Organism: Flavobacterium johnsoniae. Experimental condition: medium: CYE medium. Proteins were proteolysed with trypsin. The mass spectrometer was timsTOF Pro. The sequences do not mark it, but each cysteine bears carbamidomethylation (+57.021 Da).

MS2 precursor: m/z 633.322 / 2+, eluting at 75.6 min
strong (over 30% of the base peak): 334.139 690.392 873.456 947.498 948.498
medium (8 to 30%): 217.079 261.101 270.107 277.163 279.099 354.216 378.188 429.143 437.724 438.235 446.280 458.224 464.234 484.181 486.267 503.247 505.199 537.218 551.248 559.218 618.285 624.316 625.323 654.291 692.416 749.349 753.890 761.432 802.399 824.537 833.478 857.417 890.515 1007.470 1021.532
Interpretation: NGFDAAPFWLK (confidence 90%)
From protein: Beta-carotene 15,15'-monooxygenase (SAMN05444388_101387, A0A1M5GF99) | Residues: 60-70 | Protein's organism: Flavobacterium johnsoniae | Observed mass: 1264.629 Da
Peak annotations: int(FDA) (334.14) | y3 (446.28) | b5 (505.20) | b6-NH3 (559.22) | prec-H2O++ (624.32) | y5 (690.39) | y6 (761.43) | y8 (947.50)